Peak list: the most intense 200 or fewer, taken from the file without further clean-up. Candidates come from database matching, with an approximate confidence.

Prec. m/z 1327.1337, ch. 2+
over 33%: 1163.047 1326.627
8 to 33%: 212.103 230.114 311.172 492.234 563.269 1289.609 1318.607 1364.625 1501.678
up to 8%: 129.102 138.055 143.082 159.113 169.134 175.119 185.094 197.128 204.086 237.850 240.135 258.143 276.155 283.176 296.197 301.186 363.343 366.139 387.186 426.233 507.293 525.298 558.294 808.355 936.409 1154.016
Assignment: AASVPVVFDEHHLSEVQNMASEEK (99%)
Formula: C114H177N31O40S | Precursor mass error: +1.5 ppm | Cleavages seen: 12 of 23 | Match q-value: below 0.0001
Annotated peaks: 276.155 y2 +EK, 492.234 y4 +SE, 563.269 y5 +A, 808.355 y7 +NM, 936.409 y8 +Q, 1364.625 y12, 1501.678 y13 +H, 1163.047 y20++, 143.082 b2 +AA, 230.114 b3 +S, 426.233 b5 +VP, 525.298 b6 +V, 1289.609 b12, 129.102 y1-H2O, 258.143 y2-H2O, 387.186 y3-H2O, 1154.016 y20-H2O++, 212.103 b3-H2O, 311.172 b4-H2O, 507.293 b6-H2O, 1318.607 prec-NH3++, 169.134 internal VP-CO, 197.128 internal VP, 296.197 internal VPV, 558.294 internal PVVFD

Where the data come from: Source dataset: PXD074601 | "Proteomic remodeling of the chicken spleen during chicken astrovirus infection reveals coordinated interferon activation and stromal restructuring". Taxon: Gallus gallus. Sample conditions: strain: specific-pathogen-free White Leghorn; material: spleen; time: 4 days post-infection. The proteins were cleaved with trypsin. The mass spectrometer was Q Exactive.